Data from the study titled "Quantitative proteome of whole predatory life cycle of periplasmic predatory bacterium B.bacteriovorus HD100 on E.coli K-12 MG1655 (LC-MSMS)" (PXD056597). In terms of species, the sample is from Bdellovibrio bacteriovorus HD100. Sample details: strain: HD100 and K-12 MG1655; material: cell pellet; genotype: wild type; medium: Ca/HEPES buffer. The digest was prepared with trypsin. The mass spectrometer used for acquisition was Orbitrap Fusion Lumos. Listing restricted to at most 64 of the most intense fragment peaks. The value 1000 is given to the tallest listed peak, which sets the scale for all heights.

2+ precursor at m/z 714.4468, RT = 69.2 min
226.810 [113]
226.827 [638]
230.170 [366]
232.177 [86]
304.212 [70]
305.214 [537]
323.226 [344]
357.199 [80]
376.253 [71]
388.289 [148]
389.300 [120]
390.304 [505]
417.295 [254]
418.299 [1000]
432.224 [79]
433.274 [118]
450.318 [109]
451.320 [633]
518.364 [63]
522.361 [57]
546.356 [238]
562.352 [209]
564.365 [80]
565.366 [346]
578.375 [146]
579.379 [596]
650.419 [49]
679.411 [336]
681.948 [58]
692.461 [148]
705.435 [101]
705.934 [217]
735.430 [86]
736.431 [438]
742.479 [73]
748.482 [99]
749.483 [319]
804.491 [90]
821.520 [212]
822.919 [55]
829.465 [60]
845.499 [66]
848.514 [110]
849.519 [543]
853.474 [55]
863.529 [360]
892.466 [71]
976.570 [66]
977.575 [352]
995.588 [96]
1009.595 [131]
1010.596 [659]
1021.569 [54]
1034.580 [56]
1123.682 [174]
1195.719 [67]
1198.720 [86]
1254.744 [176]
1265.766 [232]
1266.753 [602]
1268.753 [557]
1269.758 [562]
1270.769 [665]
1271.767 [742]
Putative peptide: [+304.2071]-IFNGIQK[+304.2071]
Probability correct: 0.99
Mods: a TMTpro tag on the N-terminus and a TMTpro tag on K7 | Molecular formula: C54[13C]14H112N12[15N]4O16 | Theoretical neutral mass: 1426.8793 Da | Backbone bonds with an ion: 6 of 6 | Source protein: Trigger factor (tig, Q6MH01) | Residues: 31-37
Fragment assignments:
418.299	b1+
1010.596	y6+
451.320	y1+
579.379	y2+
849.519	b5+
305.214	whole tag
390.304	a1+
736.431	b4+
863.529	y5+
977.575	b6+
565.366	b2+
679.411	b3+
749.483	y4+
705.934	p-NH3++
821.520	a5+
562.352	y2-NH3+
692.461	y3+
705.435	p-H2O++
432.224	FNGI internal